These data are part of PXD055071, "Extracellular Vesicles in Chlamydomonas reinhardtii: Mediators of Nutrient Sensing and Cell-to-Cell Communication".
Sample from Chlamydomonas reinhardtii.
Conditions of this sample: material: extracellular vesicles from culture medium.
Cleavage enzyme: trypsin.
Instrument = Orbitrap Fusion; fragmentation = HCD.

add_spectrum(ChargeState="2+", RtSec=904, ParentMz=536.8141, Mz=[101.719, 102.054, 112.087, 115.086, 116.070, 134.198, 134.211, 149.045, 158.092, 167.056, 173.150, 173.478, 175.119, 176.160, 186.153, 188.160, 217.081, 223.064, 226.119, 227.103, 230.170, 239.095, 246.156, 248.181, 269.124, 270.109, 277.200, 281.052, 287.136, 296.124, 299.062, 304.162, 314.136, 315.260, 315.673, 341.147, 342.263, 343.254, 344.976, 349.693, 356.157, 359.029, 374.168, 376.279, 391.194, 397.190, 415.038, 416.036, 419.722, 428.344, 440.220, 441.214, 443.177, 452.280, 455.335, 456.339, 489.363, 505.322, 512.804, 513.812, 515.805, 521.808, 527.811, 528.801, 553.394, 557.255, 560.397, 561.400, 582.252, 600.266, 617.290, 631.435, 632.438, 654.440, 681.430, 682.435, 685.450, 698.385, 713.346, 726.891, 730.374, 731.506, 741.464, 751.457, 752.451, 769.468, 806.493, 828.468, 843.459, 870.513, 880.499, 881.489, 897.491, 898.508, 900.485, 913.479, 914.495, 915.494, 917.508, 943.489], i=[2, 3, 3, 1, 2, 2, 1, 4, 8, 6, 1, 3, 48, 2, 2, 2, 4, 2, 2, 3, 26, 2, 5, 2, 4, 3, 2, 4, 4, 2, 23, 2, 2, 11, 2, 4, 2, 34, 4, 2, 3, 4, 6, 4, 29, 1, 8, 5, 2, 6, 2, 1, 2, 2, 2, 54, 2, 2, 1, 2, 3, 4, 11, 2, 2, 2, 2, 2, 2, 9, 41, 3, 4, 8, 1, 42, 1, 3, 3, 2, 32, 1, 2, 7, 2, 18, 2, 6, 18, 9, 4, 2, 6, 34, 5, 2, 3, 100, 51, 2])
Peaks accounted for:
456.339	b2
175.119	y1
682.435	b4
617.290	y5
343.254	b1
898.508	b6
730.374	y6
391.194	y3
230.170	whole tag
769.468	b5
527.811	precursor-H2O^2
315.260	a1
600.266	y5-NH3
870.513	a6
158.092	y1-NH3
654.440	a4
751.457	b5-H2O
428.344	a2
374.168	y3-NH3
217.081	int. ES
880.499	b6-H2O
287.136	y2-NH3
112.087	R-NH3 immonium
102.054	E immonium
713.346	y6-NH3
227.103	int. PE
296.124	int. PES-H2O
304.162	y2
443.177	int. PESE
314.136	int. PES
553.394	b3
Proposed peptide: [TMT6plex]-LLPESER (very high)
Mass error: +0.9 ppm | Share of listed intensity explained: 56% | Cleavages seen: 6 of 6 | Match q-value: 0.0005 | Observed mass: 1071.614 Da